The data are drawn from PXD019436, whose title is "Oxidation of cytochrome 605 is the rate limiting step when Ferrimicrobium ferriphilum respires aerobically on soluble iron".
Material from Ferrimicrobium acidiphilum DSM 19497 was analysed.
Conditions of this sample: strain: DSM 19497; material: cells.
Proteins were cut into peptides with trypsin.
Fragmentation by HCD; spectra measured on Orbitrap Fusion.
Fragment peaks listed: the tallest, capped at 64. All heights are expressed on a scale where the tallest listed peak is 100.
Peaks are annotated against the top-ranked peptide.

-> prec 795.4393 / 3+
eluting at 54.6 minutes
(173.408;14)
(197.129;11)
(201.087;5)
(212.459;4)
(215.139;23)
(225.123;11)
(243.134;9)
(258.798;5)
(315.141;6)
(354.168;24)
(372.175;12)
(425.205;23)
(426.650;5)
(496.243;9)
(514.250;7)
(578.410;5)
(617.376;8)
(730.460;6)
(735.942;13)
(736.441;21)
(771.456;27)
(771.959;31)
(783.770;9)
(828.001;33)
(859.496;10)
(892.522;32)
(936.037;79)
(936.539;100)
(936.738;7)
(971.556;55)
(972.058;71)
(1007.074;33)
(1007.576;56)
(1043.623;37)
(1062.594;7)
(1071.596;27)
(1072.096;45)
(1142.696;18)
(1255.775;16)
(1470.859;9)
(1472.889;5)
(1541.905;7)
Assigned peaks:
617.38: y5
730.46: y6 +I
859.50: y7 +E
1043.62: y9 +AL
1142.70: y10 +V
1255.78: y11 +L
1470.86: y13 +SQ
735.94: y13 2+
1541.91: y14 +A
771.46: y14 2+
828.00: y15 2+ +L
892.52: y16 2+ +E
936.04: y17 2+ +S
971.56: y18 2+ +A
1007.07: y19 2+ +A
1071.60: y20 2+ +E
243.13: b2 +EL
372.18: b3 +E
514.25: b5 +AA
1062.59: y20-H2O 2+
225.12: b2-H2O
354.17: b3-H2O
425.21: b4-H2O
496.24: b5-H2O
215.14: a2
201.09: internal EA
736.44: y13 2+ isotope
771.96: y14 2+ isotope
936.54: y17 2+ isotope
972.06: y18 2+ isotope
1007.58: y19 2+ isotope
1072.10: y20 2+ isotope
Proposed peptides:
1. ELEAASELASQLVALEINLSKR	0.99
Mods: none
Matched intensity: 92%
Bond coverage: 14 of 21
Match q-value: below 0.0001
From protein: Large ribosomal subunit protein bL9 (rplI, A0A0D8FVP4)
Residues: 61-82
Precursor neutral mass: 2383.296 Da
Order taken from the database: E1-L2, S10-Q11, A14-L15, N18-R22